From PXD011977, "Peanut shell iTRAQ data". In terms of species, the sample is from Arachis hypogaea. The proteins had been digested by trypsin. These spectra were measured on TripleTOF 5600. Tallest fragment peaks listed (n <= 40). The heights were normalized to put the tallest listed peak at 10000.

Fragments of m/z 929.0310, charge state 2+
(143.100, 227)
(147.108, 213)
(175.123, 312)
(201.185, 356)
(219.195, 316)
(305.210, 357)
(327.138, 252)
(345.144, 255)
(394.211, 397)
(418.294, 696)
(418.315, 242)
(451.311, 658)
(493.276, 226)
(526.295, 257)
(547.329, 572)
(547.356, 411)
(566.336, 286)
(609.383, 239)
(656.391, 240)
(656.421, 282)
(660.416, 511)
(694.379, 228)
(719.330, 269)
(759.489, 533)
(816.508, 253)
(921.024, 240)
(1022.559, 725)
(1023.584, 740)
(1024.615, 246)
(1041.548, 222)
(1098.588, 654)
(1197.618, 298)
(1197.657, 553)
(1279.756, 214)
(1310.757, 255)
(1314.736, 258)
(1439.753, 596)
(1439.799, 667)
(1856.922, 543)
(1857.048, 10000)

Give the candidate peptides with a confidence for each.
{"[iTRAQ8plex]-IEIVGANAELPVTAR": "very high"}

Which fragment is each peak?
656.421 [y6], 1041.548 [y10], 1098.588 [y11], 1197.657 [y12], 1310.757 [y13], 1439.799 [y14], 418.294 [b1], 547.329 [b2], 660.416 [b3], 759.489 [b4], 816.508 [b5], 1314.736 [b10], 526.295 [y5-NH3], 305.210 [whole tag]

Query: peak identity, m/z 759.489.
Identity of m/z 759.489: b4 - the first 4 residues (IEIV), charge 1+.